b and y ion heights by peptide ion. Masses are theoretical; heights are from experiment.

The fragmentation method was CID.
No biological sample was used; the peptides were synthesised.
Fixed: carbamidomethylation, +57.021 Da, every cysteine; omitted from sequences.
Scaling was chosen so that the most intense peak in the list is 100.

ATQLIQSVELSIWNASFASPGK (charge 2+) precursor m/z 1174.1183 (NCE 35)
388.219 Th, 13 y4 | 414.235 Th, 2 b4 | 459.256 Th, 4 y5 | 527.319 Th, 4 b5 | 589.304 Th, 1 y11++ | 606.325 Th, 13 y6 |
632.820 Th, 1 y12++ | 655.377 Th, 3 b6 | 689.362 Th, 1 y13++ | 693.357 Th, 26 y7 | 742.409 Th, 6 b7 | 753.883 Th, 1 y14++ |
764.394 Th, 11 y8 | 803.417 Th, 1 y15++ | 841.478 Th, 6 b8 | 878.437 Th, 45 y9 | 970.520 Th, 16 b9 | 1064.516 Th, 100 y10 |
1083.604 Th, 35 b10 | 1088.076 Th, 2 y20++ | 1138.600 Th, 3 y21++ | 1177.600 Th, 1 y11 | 1264.632 Th, 74 y12 | 1283.721 Th, 5 b12 |
1377.716 Th, 28 y13 | 1469.800 Th, 18 b13 | 1506.759 Th, 47 y14 | 1583.843 Th, 6 b14 | 1605.827 Th, 10 y15 | 1654.880 Th, 16 b15 |
1692.859 Th, 14 y16 | 1741.912 Th, 9 b16 | 1820.918 Th, 10 y17 | 1888.980 Th, 4 b17 | 1934.002 Th, 2 y18 | 1960.017 Th, 27 b18

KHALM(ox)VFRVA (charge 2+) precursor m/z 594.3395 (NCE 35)
189.123 Th, 1 y2 | 266.161 Th, 2 b2 | 296.184 Th, 1 y5++ | 299.163 Th, 1 b5++ | 337.198 Th, 2 b3 | 345.224 Th, 2 y3 |
422.231 Th, 1 b7++ | 426.244 Th, 1 y7++ | 450.282 Th, 2 b4 | 461.763 Th, 1 y8++ | 492.293 Th, 5 y4 | 500.281 Th, 10 b8++ |
530.292 Th, 100 y9++ | 549.816 Th, 15 b9++ | 591.361 Th, 1 y5 | 597.318 Th, 1 b5 | 696.386 Th, 1 b6 | 738.397 Th, 4 y6 |
843.455 Th, 1 b7 | 851.481 Th, 10 y7 | 922.518 Th, 19 y8 | 999.556 Th, 1 b8 | 1059.577 Th, 6 y9 | 1098.624 Th, 1 b9

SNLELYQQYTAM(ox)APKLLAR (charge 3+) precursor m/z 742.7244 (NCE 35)
202.082 Th, 1 b2 | 246.156 Th, 1 y2 | 315.166 Th, 5 b3 | 349.240 Th, 1 y6++ | 359.240 Th, 1 y3 | 384.758 Th, 4 y7++ |
444.209 Th, 8 b4 | 458.276 Th, 2 y8++ | 472.324 Th, 2 y4 | 493.794 Th, 4 y9++ | 544.318 Th, 4 y10++ | 557.293 Th, 10 b5 |
600.419 Th, 1 y5 | 625.850 Th, 8 y11++ | 689.879 Th, 11 y12++ | 697.472 Th, 4 y6 | 720.356 Th, 7 b6 | 753.909 Th, 23 y13++ |
768.509 Th, 2 y7 | 835.440 Th, 100 y14++ | 848.415 Th, 2 b7 | 877.925 Th, 1 b15++ | 891.982 Th, 79 y15++ | 915.544 Th, 1 y8 |
934.467 Th, 1 b16++ | 976.473 Th, 2 b8 | 986.582 Th, 1 y9 | 1026.527 Th, 1 b18++ | 1087.629 Th, 1 y10 | 1139.537 Th, 1 b9 |
1240.584 Th, 1 b10 | 1250.693 Th, 1 y11 | 1311.622 Th, 1 b11 | 1378.751 Th, 1 y12 | 1458.657 Th, 1 b12 | 1506.810 Th, 1 y13 |
1529.694 Th, 1 b13

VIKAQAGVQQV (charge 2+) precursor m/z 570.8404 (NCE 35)
213.160 Th, 18 b2 | 246.145 Th, 14 y2 | 306.197 Th, 1 b6++ | 341.255 Th, 16 b3 | 374.203 Th, 39 y3 | 384.242 Th, 1 b8++ |
412.292 Th, 11 b4 | 448.272 Th, 8 b9++ | 464.764 Th, 12 y9++ | 473.272 Th, 6 y4 | 512.301 Th, 82 b10++ | 521.306 Th, 12 y10++ |
530.293 Th, 35 y5 | 540.350 Th, 60 b5 | 601.330 Th, 54 y6 | 611.388 Th, 53 b6 | 668.409 Th, 8 b7 | 729.389 Th, 9 y7 |
767.477 Th, 100 b8 | 800.426 Th, 97 y8 | 895.536 Th, 54 b9 | 928.521 Th, 82 y9 | 1023.595 Th, 2 b10 | 1041.605 Th, 1 y10

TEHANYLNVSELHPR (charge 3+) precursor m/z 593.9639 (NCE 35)
175.119 Th, 3 y1 | 205.119 Th, 3 y3++ | 231.098 Th, 5 b2 | 261.661 Th, 6 y4++ | 272.172 Th, 41 y2 | 277.122 Th, 1 b5++ |
326.182 Th, 1 y5++ | 358.654 Th, 4 b6++ | 368.156 Th, 12 b3 | 369.698 Th, 24 y6++ | 409.231 Th, 42 y3 | 415.196 Th, 5 b7++ |
419.233 Th, 15 y7++ | 439.194 Th, 7 b4 | 472.217 Th, 19 b8++ | 476.254 Th, 12 y8++ | 521.751 Th, 13 b9++ | 522.315 Th, 41 y4 |
532.796 Th, 3 y9++ | 553.237 Th, 5 b5 | 565.267 Th, 19 b10++ | 614.328 Th, 5 y10++ | 629.789 Th, 6 b11++ | 651.357 Th, 32 y5 |
671.349 Th, 20 y11++ | 686.331 Th, 6 b12++ | 706.868 Th, 47 y12++ | 716.300 Th, 16 b6 | 738.389 Th, 100 y6 | 754.860 Th, 51 b13++ |
775.397 Th, 53 y13++ | 803.386 Th, 2 b14++ | 829.384 Th, 19 b7 | 837.458 Th, 14 y7 | 839.918 Th, 2 y14++ | 943.427 Th, 32 b8 |
951.501 Th, 17 y8 | 1042.495 Th, 8 b9 | 1129.527 Th, 2 b10 | 1227.648 Th, 1 y10 | 1258.570 Th, 4 b11 | 1341.691 Th, 1 y11 |
1371.654 Th, 4 b12

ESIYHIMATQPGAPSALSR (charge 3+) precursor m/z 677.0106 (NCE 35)
217.082 Th, 1 b2 | 223.640 Th, 1 y4++ | 262.151 Th, 2 y2 | 267.156 Th, 1 y5++ | 315.648 Th, 6 b5++ | 315.682 Th, 6 y6++ |
330.166 Th, 1 b3 | 351.201 Th, 1 y7++ | 372.190 Th, 1 b6++ | 375.235 Th, 5 y3 | 428.238 Th, 82 y9++ | 446.272 Th, 3 y4 |
473.229 Th, 1 b8++ | 492.267 Th, 5 y10++ | 493.229 Th, 1 b4 | 523.752 Th, 5 b9++ | 533.304 Th, 3 y5 | 542.791 Th, 2 y11++ |
587.782 Th, 52 b10++ | 630.288 Th, 66 b5 | 630.357 Th, 66 y6 | 636.308 Th, 4 b11++ | 643.830 Th, 3 y13++ | 700.337 Th, 37 b13++ |
700.372 Th, 37 y14++ | 701.394 Th, 6 y7 | 743.372 Th, 2 b6 | 748.864 Th, 1 b14++ | 758.416 Th, 11 y8 | 768.901 Th, 1 y15++ |
792.380 Th, 1 b15++ | 827.898 Th, 3 b16++ | 855.468 Th, 100 y9 | 874.413 Th, 5 b7 | 884.440 Th, 3 b17++ | 906.975 Th, 1 y17++ |
945.450 Th, 6 b8 | 950.491 Th, 8 y18++ | 983.527 Th, 1 y10 | 1046.498 Th, 6 b9 | 1084.575 Th, 1 y11 | 1155.612 Th, 1 y12 |
1174.556 Th, 29 b10 | 1271.609 Th, 1 b11 | 1286.652 Th, 1 y13 | 1328.630 Th, 1 b12 | 1399.667 Th, 2 b13 | 1399.736 Th, 2 y14

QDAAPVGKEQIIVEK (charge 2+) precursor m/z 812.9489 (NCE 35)
244.093 Th, 2 b2 | 276.155 Th, 9 y2 | 315.130 Th, 12 b3 | 375.224 Th, 17 y3 | 384.206 Th, 1 b8++ | 386.167 Th, 15 b4 |
448.727 Th, 1 b9++ | 483.220 Th, 1 b5 | 488.308 Th, 13 y4 | 512.757 Th, 2 b10++ | 522.308 Th, 2 y9++ | 569.299 Th, 9 b11++ |
582.288 Th, 5 b6 | 601.392 Th, 6 y5 | 620.369 Th, 85 y11++ | 625.841 Th, 5 b12++ | 639.310 Th, 5 b7 | 655.888 Th, 22 y12++ |
675.375 Th, 6 b13++ | 729.451 Th, 8 y6 | 739.896 Th, 14 b14++ | 767.405 Th, 7 b8 | 858.493 Th, 13 y7 | 896.447 Th, 4 b9 |
986.588 Th, 7 y8 | 1024.506 Th, 3 b10 | 1043.609 Th, 37 y9 | 1137.590 Th, 9 b11 | 1142.678 Th, 5 y10 | 1239.731 Th, 100 y11 |
1250.674 Th, 10 b12 | 1310.768 Th, 7 y12 | 1349.742 Th, 16 b13 | 1381.805 Th, 3 y13 | 1478.785 Th, 7 b14 | 1496.832 Th, 2 y14